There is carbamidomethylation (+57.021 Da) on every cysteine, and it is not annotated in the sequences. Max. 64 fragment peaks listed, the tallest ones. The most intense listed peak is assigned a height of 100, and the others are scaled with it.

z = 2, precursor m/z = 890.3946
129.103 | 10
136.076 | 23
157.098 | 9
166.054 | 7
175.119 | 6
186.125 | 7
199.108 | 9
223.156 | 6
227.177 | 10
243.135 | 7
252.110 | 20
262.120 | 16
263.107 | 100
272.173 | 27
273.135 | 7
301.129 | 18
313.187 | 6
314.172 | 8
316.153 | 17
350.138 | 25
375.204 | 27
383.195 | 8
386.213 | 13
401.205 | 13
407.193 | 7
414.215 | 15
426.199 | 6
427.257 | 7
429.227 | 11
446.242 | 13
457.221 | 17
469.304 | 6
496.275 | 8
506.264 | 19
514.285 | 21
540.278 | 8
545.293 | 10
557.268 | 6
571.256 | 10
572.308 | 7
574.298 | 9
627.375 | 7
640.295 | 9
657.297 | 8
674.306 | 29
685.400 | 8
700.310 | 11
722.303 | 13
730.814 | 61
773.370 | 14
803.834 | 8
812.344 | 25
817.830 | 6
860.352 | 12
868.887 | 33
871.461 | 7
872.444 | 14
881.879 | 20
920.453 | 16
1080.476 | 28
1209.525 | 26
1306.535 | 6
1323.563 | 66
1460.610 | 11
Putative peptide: [Carbamyl]-LYHNECFVCQNPR (prob. 90%)
Chemical formula: C75H110N24O23S2 | Monoisotopic mass: 1778.7617 Da | Precursor error: +7.3 ppm | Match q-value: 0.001 | Protein: LIM zinc-binding domain-containing protein (NEMVEDRAFT_v1g127058, A7SQ31)
Assignments:
129.103 | 10 <a1>
136.076 | 23 <Imm-Y>
157.098 | 9 <b1>
166.054 | 7 <?>
175.119 | 6 <y1>
186.125 | 7 <?>
199.108 | 9 <?>
223.156 | 6 <?>
227.177 | 10 <?>
243.135 | 7 <?>
252.110 | 20 <internal-HN>
262.120 | 16 <?>
263.107 | 100 <?>
272.173 | 27 <y2>
273.135 | 7 <internal-YH-CO>
301.129 | 18 <internal-YH>
313.187 | 6 <?>
314.172 | 8 <?>
316.153 | 17 <?>
350.138 | 25 <?>
375.204 | 27 <?>
383.195 | 8 <?>
386.213 | 13 <y3>
401.205 | 13 <?>
407.193 | 7 <?>
414.215 | 15 <?>
426.199 | 6 <?>
427.257 | 7 <?>
429.227 | 11 <a3>
446.242 | 13 <?>
457.221 | 17 <b3>
469.304 | 6 <?>
496.275 | 8 <?>
506.264 | 19 <?>
514.285 | 21 <?>
540.278 | 8 <?>
545.293 | 10 <?>
557.268 | 6 <?>
571.256 | 10 <b4>
572.308 | 7 <?>
574.298 | 9 <?>
627.375 | 7 <?>
640.295 | 9 <?>
657.297 | 8 <?>
674.306 | 29 <y5>
685.400 | 8 <?>
700.310 | 11 <b5>
722.303 | 13 <y11-NH3++>
730.814 | 61 <y11++>
773.370 | 14 <y6>
803.834 | 8 <y12-NH3++>
812.344 | 25 <y12++>
817.830 | 6 <?>
860.352 | 12 <b6>
868.887 | 33 <?>
871.461 | 7 <?>
872.444 | 14 <?>
881.879 | 20 <precursor-NH3++>
920.453 | 16 <y7>
1080.476 | 28 <y8>
1209.525 | 26 <y9>
1306.535 | 6 <y10-NH3>
1323.563 | 66 <y10>
1460.610 | 11 <y11>

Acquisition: Taxonomy: Nematostella vectensis. Sample details: material: whole polyps (3 females pooled); strain: North Carolina population; treatment: control (20 °C, normal conditions). Protein digestion was performed with trypsin. MS/MS on Q Exactive, fragmentation by HCD.